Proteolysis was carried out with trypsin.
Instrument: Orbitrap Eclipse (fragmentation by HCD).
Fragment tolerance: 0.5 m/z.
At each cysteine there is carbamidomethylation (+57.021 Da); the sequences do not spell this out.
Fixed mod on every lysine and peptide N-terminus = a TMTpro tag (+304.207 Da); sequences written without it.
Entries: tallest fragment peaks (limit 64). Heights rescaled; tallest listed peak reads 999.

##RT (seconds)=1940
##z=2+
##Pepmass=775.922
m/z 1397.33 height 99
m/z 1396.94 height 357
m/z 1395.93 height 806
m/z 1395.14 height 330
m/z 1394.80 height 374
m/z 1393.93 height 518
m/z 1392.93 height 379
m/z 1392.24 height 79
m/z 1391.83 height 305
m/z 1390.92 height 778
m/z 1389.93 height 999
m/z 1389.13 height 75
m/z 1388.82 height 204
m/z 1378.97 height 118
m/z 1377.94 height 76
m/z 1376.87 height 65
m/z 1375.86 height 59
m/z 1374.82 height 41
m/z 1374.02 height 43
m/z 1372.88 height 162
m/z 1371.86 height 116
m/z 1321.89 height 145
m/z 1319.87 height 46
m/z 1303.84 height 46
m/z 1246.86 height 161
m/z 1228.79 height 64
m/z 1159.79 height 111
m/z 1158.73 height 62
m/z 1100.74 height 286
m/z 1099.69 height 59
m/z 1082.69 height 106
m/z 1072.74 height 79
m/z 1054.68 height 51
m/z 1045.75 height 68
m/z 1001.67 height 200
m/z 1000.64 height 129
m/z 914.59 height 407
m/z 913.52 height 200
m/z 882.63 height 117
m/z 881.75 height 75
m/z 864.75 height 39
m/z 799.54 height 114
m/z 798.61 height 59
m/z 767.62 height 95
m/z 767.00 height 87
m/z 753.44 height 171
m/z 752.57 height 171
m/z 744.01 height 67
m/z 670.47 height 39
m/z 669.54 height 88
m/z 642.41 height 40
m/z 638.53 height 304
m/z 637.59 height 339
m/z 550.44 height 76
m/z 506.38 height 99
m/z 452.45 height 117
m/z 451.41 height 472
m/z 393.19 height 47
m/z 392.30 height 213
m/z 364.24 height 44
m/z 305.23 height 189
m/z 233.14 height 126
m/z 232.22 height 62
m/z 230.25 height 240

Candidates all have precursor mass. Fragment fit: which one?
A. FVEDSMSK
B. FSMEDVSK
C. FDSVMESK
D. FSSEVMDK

B, sequence FSMEDVSK. Tally of matched b and y ions: 8 for A, 11 for B, 7 for C and 6 for D.

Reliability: probable, 90%
Fragment annotation:
451.41  y(1)
452.45  b(1)
550.44  y(7)^2
637.59  y(3)
642.41  a(3)
670.47  b(3)
752.57  y(4)
767.00  precursor-18^2
799.54  b(4)
864.75  y(5)-17
881.75  y(5)
914.59  b(5)
1072.74  a(7)
1082.69  b(7)-18 or y(7)-17
1099.69  y(7)
1100.74  b(7)